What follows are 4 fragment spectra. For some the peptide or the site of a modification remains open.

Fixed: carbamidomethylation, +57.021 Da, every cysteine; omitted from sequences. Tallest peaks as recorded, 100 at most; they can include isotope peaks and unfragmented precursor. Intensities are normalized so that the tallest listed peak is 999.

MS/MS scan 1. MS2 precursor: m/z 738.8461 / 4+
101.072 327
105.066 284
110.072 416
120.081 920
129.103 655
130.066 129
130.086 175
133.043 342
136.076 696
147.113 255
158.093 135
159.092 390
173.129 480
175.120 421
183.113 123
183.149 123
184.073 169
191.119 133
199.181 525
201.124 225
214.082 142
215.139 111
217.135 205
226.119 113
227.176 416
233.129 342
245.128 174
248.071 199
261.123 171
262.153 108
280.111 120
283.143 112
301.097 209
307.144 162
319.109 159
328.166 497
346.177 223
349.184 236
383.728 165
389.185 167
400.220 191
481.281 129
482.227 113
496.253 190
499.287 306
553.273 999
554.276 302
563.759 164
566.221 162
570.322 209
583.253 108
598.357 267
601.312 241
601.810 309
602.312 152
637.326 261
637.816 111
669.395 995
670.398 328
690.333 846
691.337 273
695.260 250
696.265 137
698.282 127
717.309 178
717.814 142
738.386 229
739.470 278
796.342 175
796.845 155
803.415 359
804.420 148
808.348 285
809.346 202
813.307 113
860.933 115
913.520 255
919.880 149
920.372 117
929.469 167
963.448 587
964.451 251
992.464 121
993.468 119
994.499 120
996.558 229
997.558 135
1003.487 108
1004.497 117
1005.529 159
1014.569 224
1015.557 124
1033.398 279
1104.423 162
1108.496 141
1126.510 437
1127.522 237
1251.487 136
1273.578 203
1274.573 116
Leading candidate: VGDKVVAPFTVSCGTCFYCLHGFSSR at M+1 [very high, 99%]
Chemical formula: C130H195N35O38S3 | Backbone bonds with an ion: 20 of 25 | Protein's organism: Neurospora crassa | Neutral mass: 2951.355 Da (M+1 peak)
Matched peaks: H immonium at 110.072 | F immonium at 120.081 | a2 at 129.103 | C(cam) immonium at 133.043 | Y immonium at 136.076 | y1-NH3 at 158.093 | int(TV-CO) at 173.129 | y1 at 175.120 | int(TV-H2O) at 183.113 | int(TV) at 201.124 | y2-NH3 at 245.128 | int(SC) at 248.071 | y2 at 262.153 | int(CGT-H2O) at 301.097 | int(CGT) at 319.109 | int(PFT-H2O) at 328.166 | int(PFT) at 346.177 | y3 at 349.184 | b8²⁺ at 383.728 | b4 at 400.220 | b5-H2O at 481.281 | y8²⁺ at 482.227 | y4 at 496.253 | b5 at 499.287 | y5 at 553.273 | y5+i at 554.276 | y9²⁺ at 563.759 | b6 at 598.357 | b7 at 669.395 | b7+i at 670.398 | y6 at 690.333 | y6+i at 691.337 | y11²⁺ at 717.309 | y11²⁺+i at 717.814 | y13²⁺ at 796.342 | y13²⁺+i at 796.845 | y7 at 803.415 | y7+i at 804.420 | b9 at 913.520 | y15²⁺ at 919.880 | y8 at 963.448 | y8+i at 964.451 | b10-H2O at 996.558 | b10-H2O+i at 997.558 | b10 at 1014.569 | y9-H2O at 1108.496 | y9 at 1126.510 | y9+i at 1127.522 | y10 at 1273.578 | y10+i at 1274.573

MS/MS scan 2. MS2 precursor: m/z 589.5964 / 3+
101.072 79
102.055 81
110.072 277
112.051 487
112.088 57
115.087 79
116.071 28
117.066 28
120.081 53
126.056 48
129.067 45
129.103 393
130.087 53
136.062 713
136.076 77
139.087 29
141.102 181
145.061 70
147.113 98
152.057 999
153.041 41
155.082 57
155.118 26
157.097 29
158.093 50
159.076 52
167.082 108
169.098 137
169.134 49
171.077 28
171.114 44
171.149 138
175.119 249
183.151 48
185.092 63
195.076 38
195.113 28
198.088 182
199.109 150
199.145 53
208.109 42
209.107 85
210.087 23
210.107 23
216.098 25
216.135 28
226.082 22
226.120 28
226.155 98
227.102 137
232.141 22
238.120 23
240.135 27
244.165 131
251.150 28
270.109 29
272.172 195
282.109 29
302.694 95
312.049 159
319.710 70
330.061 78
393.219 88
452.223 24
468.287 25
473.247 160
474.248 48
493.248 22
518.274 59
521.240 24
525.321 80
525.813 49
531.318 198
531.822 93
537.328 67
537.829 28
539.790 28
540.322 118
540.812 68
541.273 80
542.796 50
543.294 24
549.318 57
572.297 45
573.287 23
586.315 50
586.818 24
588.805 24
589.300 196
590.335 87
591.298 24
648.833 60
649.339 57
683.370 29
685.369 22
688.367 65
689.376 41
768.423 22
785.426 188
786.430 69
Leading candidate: GSASS[Phospho]PDGLEPSKPNSR at M+1 [low, 55%]; or GSAS[Phospho]SPDGLEPSKPNSR at M+1 [very low, 15%]
Neutral mass: 1765.767 Da (M+1 peak)
Matched peaks for the leading candidate: E immonium at 102.055 | R-NH3 immonium at 112.088 | a2 at 117.066 | b2 at 145.061 | y1-NH3 at 158.093 | y1 at 175.119 | b3-H2O at 198.088 | b3 at 216.098 | y7²⁺ at 393.219 | y4 at 473.247 | y4+i at 474.248 | y10²⁺ at 542.796 | y10²⁺+i at 543.294 | y11-H2O²⁺ at 591.298 | y12²⁺ at 648.833 | y12²⁺+i at 649.339 | y7 at 785.426 | y7+i at 786.430

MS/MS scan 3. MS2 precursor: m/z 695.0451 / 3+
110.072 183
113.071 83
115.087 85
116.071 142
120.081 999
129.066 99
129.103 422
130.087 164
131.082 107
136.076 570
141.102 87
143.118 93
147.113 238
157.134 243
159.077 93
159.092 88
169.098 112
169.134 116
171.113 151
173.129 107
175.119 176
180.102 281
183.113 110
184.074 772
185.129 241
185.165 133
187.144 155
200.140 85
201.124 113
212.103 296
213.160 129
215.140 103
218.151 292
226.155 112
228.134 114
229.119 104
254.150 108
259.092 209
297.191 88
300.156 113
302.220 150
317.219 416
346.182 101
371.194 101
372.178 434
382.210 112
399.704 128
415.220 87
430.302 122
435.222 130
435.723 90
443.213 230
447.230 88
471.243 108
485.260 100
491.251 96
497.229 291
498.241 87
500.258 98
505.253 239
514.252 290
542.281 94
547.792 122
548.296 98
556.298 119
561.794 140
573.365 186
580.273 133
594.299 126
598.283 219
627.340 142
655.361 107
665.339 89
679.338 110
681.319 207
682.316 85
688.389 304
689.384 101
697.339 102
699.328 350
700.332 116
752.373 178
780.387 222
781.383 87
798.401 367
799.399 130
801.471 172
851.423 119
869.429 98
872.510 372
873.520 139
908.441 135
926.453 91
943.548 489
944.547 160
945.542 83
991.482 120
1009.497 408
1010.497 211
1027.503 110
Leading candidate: TPGGGLDTVAGTIAALDE[Methyl]IVAK [high, 85%]
Chemical formula: C91H155N23O32 | Backbone bonds with an ion: 15 of 21 | Protein's organism: Neurospora crassa | Neutral mass: 2082.113 Da
Matched peaks: y1-H2O at 129.103 | y1-NH3 at 130.087 | y1 at 147.113 | a2 at 171.113 | y2-H2O at 200.140 | y2-NH3 at 201.124 | int(PGG) at 212.103 | y2 at 218.151 | a3 at 228.134 | int(ALD) at 300.156 | y3 at 317.219 | int(AALD) at 371.194 | int(LDE[Methyl]) at 372.178 | int(PGGGL) at 382.210 | y4 at 430.302 | int(ALDE[Methyl]) at 443.213 | int(DE[Methyl]IV) at 471.243 | int(LDE[Methyl]I) at 485.260 | y5 at 573.365 | b7-H2O at 580.273 | b7 at 598.283 | b8-H2O at 681.319 | b8-H2O+i at 682.316 | y6 at 688.389 | b8 at 699.328 | b8+i at 700.332 | b9-H2O at 780.387 | b9 at 798.401 | b9+i at 799.399 | y7 at 801.471 | b10-H2O at 851.423 | b10 at 869.429 | y8 at 872.510 | y8+i at 873.520 | b11-H2O at 908.441 | b11 at 926.453 | y9 at 943.548 | y9+i at 944.547 | y9+2i at 945.542 | b12-H2O at 1009.497 | b12-H2O+i at 1010.497 | b12 at 1027.503

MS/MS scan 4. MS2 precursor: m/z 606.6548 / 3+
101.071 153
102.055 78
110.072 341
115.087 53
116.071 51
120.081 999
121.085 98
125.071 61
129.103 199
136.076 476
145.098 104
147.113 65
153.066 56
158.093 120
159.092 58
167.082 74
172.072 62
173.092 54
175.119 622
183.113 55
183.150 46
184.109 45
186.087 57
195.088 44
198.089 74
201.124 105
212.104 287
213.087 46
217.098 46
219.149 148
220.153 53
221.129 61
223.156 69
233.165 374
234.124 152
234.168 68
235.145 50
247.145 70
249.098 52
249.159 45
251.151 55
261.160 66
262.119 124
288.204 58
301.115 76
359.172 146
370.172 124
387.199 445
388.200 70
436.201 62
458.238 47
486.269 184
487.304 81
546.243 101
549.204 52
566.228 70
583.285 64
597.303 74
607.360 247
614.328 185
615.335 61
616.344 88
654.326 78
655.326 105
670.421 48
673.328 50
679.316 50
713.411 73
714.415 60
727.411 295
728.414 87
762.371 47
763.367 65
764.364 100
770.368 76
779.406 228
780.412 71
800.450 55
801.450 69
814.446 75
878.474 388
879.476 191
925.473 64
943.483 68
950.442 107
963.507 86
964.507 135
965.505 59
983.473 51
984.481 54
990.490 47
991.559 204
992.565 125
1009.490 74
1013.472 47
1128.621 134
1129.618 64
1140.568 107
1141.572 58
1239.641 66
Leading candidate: LFNGEQHIVYEQALR at M+1 [high, 85%]; or LFN[Deamidated]GEQHIVYEQALR [very low, 10%]
Chemical formula: C82H125N23O24 | Backbone bonds with an ion: 9 of 14 | Protein's organism: Neurospora crassa | Neutral mass: 1816.943 Da (M+1 peak)
Matched peaks for the leading candidate: Q immonium at 101.071 | E immonium at 102.055 | H immonium at 110.072 | F immonium at 120.081 | F immonium+i at 121.085 | Y immonium at 136.076 | y1-NH3 at 158.093 | y1 at 175.119 | a2 at 233.165 | a2+i at 234.168 | b2 at 261.160 | y2 at 288.204 | int(NGE) at 301.115 | y4 at 487.304 | y5 at 616.344 | y6 at 779.406 | y6+i at 780.412 | y7 at 878.474 | y7+i at 879.476 | y8 at 991.559 | y8+i at 992.565 | y9 at 1128.621 | y9+i at 1129.618 | y10-NH3 at 1239.641

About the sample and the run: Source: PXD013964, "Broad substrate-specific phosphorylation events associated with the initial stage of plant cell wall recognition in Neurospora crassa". The sample was taken from Neurospora crassa. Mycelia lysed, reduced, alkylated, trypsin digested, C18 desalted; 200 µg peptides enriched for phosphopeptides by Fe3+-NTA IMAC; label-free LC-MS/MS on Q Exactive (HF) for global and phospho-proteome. Digestion was done with trypsin.